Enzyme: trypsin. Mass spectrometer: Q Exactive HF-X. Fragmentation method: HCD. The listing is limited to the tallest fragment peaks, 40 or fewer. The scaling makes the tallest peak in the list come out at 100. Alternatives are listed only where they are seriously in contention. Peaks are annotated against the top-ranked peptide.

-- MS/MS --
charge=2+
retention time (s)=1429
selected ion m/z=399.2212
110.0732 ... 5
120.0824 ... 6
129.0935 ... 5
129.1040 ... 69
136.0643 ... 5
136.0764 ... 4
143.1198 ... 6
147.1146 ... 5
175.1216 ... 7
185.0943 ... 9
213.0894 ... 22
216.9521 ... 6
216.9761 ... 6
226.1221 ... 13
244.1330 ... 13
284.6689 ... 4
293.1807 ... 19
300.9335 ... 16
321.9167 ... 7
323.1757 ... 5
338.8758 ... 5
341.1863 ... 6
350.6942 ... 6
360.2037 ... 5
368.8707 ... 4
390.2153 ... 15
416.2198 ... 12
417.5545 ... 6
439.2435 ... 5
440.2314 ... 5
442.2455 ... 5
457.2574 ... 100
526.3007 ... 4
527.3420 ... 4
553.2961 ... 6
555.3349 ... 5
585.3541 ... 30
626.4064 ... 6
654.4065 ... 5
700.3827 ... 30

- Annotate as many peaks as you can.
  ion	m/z
y1 +R	175.1216
y3 +QG	360.2037
y4 +P	457.2574
y5 +K	585.3541
y5^2+	293.1807
y6 +D	700.3827
y6^2+	350.6942
b2 +PD	213.0894
b3 +K	341.1863
y4-18	439.2435
y4-17	440.2314
y5-17^2+	284.6689
b3-18	323.1757
a2	185.0943
prec-18^2+	390.2153
internal PQ	226.1221
internal DK	244.1330

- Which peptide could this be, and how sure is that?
  1) PDKPQGR (confidence 0.99)

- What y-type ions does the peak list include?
  y1, y3, y4, y5 and y6.

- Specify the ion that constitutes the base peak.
  The peak at m/z 457.2574 is the ion y4, which here means the last 4 residues (PQGR), charge 1+.